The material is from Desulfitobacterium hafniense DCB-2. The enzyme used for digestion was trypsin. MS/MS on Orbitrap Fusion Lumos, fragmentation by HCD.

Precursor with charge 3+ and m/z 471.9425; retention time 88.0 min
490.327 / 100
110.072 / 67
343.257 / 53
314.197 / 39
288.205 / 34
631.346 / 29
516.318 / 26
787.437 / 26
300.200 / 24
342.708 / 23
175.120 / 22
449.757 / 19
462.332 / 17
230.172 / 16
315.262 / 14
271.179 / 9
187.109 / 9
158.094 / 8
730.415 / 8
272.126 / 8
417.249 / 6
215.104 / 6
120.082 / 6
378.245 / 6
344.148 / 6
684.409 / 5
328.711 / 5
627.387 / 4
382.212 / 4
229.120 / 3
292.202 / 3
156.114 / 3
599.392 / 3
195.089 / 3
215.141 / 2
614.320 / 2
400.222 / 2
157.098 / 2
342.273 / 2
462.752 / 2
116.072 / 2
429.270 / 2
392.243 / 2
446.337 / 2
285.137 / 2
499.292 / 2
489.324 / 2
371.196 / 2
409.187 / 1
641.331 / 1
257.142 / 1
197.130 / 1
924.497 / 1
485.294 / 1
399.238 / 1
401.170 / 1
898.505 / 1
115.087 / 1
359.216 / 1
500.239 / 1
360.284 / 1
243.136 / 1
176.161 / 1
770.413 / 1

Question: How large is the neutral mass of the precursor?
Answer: 1412.806 Da [(m/z − 1.00728) × 3].

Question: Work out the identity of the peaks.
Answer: y1 at 175.120, y2 at 288.205, y3 at 417.249, y4 at 516.318, y5 at 631.346, y6 at 730.415, y7 at 787.437, y8 at 924.497, y8^2 at 462.752, b1 at 343.257, b2 at 490.327, b3 at 627.387, b3^2 at 314.197, b4 at 684.409, b4^2 at 342.708, b5^2 at 392.243, b6 at 898.505, b6^2 at 449.757, b7^2 at 499.292, y1-NH3 at 158.094, y2-NH3 at 271.179, y3-H2O at 399.238, y3-NH3 at 400.222, y5-NH3 at 614.320, y7-NH3 at 770.413, a1 at 315.262, a2 at 462.332, a3 at 599.392, internal GV at 157.098, internal VD-CO at 187.109, internal HG at 195.089, internal VD at 215.104, internal EL-CO at 215.141, internal VE at 229.120, internal EL at 243.136, internal FH-CO at 257.142, internal GVD at 272.126, internal FH at 285.137, internal DVE at 344.148, internal GVDV at 371.196, internal HGVD at 409.187, imm H at 110.072, imm F at 120.082, intact tag at 230.172

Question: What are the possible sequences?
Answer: [+229.1629]-LFHGVDVELR
Match confidence: secure, 99%
Runners-up: none close

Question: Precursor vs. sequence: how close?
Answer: With a calculated m/z of 471.9399, the error comes to +5.5 ppm.

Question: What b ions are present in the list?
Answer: b1, b2, b3, b4, b5, b6 and b7.